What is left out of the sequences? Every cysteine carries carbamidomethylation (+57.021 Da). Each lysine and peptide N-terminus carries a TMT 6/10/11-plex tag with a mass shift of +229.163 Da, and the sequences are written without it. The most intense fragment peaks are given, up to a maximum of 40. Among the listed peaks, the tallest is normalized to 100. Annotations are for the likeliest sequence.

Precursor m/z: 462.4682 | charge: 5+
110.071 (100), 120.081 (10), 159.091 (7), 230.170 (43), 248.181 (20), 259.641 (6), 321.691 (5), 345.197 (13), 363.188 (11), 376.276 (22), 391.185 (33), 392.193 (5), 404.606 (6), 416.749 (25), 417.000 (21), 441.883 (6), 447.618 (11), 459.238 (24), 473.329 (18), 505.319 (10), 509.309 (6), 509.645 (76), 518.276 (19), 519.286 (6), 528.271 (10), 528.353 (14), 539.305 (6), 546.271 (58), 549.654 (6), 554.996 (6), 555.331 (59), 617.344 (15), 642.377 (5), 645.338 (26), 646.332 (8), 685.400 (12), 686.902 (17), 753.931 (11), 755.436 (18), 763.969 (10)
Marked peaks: H immonium 110.071, y8+++ 509.645, y9+++ 555.331, b3+ 546.271, cleaved tag 230.170, b4+ 645.338, b2+ 459.238, y1+ 376.276, a3+ 518.276, y2+ 473.329, a4+ 617.344, y5++ 528.353, b1+ 345.197, y7+++ 447.618, y8++ 763.969, W immonium 159.091, y6+++ 404.606
Candidate: DNSVHWERPQKPK, probability 99%
Precursor error: -0.4 ppm | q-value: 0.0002 | Taxon: Homo sapiens | Precursor neutral mass: 2307.305 Da

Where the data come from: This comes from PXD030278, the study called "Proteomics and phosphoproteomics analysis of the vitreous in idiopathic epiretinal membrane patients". The sample analysed here came from Homo sapiens. Sample conditions: material: vitreous humor. The proteins underwent trypsin digestion. Mass spectrometer Orbitrap Exploris 480, fragmentation HCD.